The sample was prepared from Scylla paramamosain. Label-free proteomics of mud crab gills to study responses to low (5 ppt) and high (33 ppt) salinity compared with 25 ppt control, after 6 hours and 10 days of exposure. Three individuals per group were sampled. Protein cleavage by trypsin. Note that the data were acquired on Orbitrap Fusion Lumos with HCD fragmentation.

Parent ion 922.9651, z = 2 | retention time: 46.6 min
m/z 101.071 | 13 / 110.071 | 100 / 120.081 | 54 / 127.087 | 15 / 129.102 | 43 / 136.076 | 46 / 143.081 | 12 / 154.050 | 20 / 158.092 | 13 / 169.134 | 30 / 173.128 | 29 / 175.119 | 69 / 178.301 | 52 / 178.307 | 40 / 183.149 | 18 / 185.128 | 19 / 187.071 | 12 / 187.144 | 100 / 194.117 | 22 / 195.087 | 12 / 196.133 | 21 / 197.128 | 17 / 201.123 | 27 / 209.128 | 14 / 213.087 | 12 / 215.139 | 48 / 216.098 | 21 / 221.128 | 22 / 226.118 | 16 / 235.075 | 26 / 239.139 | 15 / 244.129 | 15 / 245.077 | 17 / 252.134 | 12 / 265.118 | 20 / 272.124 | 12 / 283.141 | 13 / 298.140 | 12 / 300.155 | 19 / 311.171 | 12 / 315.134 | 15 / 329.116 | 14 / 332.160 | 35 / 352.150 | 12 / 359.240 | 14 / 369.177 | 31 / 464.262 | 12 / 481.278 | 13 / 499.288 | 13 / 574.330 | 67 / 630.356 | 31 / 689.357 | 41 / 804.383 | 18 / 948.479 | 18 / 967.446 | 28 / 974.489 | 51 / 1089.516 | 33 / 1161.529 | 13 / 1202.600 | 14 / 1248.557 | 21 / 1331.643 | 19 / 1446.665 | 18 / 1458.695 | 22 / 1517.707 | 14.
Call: TILADELDSQEAAELAR
Assignment confidence: secure, 99%
Calculated monoisotopic mass: 1843.9163 Da; Mass error: -0.4 ppm; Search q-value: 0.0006; From protein: TGF-beta family profile domain-containing protein (O3P69_010764, A0AAW0TEZ7); Location: 44-60; Species: Scylla paramamosain; Neutral mass: 1843.916 Da; Order taken from the database: T1-I2, S9-E11, A12-E14, L15-A16
Assignments: a2 (187.144), y1 (175.119), y9 (974.489), b2 (215.139), y10 (1089.516), y6 (630.356), int LAD (300.155), y12 (1331.643), y13 (1446.665), b2-H2O (197.128), y14 (1517.707), y11 (1202.600), y3 (359.240), Q immonium (101.071), y1-NH3 (158.092), int EAA (272.124)